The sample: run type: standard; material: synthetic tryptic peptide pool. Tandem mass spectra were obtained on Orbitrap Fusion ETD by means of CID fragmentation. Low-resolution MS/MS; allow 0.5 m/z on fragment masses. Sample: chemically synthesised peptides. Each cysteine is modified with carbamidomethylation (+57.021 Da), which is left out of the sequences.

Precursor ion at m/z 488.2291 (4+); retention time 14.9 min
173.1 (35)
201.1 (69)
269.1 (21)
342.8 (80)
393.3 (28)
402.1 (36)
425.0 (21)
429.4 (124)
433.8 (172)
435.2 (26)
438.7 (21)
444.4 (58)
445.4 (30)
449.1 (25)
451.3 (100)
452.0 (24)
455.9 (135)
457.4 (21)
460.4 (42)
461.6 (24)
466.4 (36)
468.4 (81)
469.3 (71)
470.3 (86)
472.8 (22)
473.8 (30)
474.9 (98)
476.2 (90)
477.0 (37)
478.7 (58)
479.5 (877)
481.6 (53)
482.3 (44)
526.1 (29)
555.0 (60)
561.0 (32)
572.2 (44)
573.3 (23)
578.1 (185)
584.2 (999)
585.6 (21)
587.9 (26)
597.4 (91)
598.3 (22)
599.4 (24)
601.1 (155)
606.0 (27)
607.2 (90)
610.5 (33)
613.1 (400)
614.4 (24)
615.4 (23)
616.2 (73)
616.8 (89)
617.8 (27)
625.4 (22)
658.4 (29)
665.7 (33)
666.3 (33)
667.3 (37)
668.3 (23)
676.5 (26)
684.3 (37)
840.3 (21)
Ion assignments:
| m/z | ion |
|---|---|
| 597.4 | y5 |
| 684.3 | y6 +S |
| 342.8 | y6^2 |
| 455.9 | y8^2 +PE |
| 676.5 | y13^2 |
| 451.3 | y13^3 |
| 584.2 | y17^3 |
| 613.1 | y18^3 +S |
| 201.1 | b2 +LS |
| 840.3 | b9 |
| 666.3 | y6-H2O |
| 578.1 | y17-H2O^3 |
| 476.2 | b10-H2O^2 |
| 173.1 | a2 |
| 598.3 | y5 13C |
Top candidate: LSSSSHPGSEAPESN[Deamidated]GLHR (confident)
Precursor error: -0.1 ppm; Matched intensity: 43%; Backbone bonds with an ion: 7 of 18; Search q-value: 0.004; Observed mass: 1948.887 Da; Residues whose order the peaks leave open: S3-H6, P7-S9, E10-A11, P12-E13, N15-R19